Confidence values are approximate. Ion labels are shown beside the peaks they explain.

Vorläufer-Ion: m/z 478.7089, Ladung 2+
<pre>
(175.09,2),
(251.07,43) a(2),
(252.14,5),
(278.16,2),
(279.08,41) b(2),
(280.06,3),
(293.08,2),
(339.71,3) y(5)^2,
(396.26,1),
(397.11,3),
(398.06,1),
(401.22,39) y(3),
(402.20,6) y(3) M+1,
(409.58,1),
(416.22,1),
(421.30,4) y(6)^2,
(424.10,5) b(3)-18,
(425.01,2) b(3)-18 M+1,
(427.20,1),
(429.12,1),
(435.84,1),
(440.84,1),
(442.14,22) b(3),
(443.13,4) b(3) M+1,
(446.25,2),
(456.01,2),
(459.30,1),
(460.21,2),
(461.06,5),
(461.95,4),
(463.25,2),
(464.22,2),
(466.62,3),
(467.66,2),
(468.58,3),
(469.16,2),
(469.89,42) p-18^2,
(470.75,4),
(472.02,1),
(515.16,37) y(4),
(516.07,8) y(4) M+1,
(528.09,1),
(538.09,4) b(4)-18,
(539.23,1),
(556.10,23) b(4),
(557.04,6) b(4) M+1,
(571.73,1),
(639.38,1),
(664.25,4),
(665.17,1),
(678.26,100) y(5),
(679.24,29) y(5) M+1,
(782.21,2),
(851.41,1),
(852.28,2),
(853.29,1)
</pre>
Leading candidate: DYYNPER (near certain, 99%)
Modifications: none; Calculated mass: 955.4036 Da; Explained intensity: 84%; Observed mass: 955.403 Da; Order taken from the database: P5-R7

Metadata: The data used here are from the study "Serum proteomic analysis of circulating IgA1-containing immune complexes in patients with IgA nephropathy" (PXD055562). Sample source (organism): Homo sapiens. Protease used: trypsin. Acquired on LTQ Orbitrap Velos. Fragment masses are of low resolution, good to about 0.5 m/z.